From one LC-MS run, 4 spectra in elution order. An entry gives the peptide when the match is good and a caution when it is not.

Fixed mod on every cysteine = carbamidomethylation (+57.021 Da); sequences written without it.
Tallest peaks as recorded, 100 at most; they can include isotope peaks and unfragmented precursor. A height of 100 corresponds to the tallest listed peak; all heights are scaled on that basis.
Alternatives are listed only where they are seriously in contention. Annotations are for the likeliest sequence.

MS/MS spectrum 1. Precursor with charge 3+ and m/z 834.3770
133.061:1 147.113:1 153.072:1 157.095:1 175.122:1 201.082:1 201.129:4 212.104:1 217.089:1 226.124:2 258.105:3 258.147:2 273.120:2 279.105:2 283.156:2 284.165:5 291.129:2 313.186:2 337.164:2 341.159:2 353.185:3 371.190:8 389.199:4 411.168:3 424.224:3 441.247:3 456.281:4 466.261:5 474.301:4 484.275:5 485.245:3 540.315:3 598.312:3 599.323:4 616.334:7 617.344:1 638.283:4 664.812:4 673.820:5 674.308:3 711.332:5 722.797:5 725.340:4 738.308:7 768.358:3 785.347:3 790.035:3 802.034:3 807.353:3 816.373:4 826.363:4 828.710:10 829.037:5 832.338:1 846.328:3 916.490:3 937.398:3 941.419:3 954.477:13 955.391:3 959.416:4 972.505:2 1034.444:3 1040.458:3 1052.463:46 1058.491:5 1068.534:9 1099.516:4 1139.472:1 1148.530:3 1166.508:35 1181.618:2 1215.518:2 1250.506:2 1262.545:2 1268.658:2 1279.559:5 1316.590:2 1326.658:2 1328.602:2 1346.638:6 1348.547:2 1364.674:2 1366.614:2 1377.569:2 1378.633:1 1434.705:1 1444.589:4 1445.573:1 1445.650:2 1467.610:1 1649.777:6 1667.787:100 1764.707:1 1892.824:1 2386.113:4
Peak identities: no ion series assigned
Sequence: no reliable match

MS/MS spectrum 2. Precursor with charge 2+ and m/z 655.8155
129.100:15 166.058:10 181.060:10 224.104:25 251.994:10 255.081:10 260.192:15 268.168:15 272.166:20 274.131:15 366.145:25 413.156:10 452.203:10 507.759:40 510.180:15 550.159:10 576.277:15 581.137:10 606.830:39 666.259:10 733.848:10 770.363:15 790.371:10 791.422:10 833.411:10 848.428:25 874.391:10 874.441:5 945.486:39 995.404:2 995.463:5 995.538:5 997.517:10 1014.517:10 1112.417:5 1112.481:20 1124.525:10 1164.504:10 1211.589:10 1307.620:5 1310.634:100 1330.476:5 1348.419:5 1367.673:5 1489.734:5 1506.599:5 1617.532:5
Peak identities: {"507.76": "y_10-H3PO4^2", "606.83": "p-H3PO4^2", "945.49": "y_9", "366.15": "b_3", "848.43": "y_8", "1112.48": "y_10", "129.10": "y_1-H2O", "260.19": "y_2", "268.17": "b_3-H3PO4", "791.42": "y_7", "1014.52": "y_10-H3PO4", "1164.50": "b_11"}
Sequence: VVS(+79.97)PGEESSVLK
Confidence: probable, 95%

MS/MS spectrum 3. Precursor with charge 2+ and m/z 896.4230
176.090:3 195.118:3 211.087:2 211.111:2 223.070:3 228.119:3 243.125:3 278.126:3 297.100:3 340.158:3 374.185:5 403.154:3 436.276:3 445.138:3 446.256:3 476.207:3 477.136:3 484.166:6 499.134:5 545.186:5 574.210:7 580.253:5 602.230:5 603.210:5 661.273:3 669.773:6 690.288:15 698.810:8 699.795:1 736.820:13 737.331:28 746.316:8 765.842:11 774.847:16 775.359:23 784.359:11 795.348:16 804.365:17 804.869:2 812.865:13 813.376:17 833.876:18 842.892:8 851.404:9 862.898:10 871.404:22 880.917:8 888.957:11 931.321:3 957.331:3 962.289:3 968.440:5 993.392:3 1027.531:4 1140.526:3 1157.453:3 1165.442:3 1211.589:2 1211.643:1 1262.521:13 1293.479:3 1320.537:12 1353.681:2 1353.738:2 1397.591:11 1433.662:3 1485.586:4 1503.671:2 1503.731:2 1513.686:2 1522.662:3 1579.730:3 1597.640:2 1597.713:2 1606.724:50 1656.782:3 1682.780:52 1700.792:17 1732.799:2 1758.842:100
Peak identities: no ion series assigned
Sequence: not identified

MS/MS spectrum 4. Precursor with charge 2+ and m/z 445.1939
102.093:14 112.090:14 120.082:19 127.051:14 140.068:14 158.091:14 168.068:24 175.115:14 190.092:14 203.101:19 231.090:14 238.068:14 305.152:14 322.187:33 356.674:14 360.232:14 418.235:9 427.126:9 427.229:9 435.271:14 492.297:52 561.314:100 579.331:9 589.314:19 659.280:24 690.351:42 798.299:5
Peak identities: {"561.31": "y_5-H3PO4", "492.30": "y_4", "690.35": "y_6-H3PO4", "322.19": "y_2", "659.28": "y_5", "120.08": "immonium F", "203.10": "a_2", "158.09": "y_1-NH3", "435.27": "y_3"}
Sequence: TES(+79.97)GIFR
Confidence: probable, 85%
Alternative assignments: T(+79.97)ESGIFR [unlikely, 10%]
Same sequence; the site is what is uncertain.

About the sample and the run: Conditions of this sample: organism: Physcomitrella patens. Enzymatic digestion was performed using trypsin. Mass spectrometer used: TripleTOF 5600.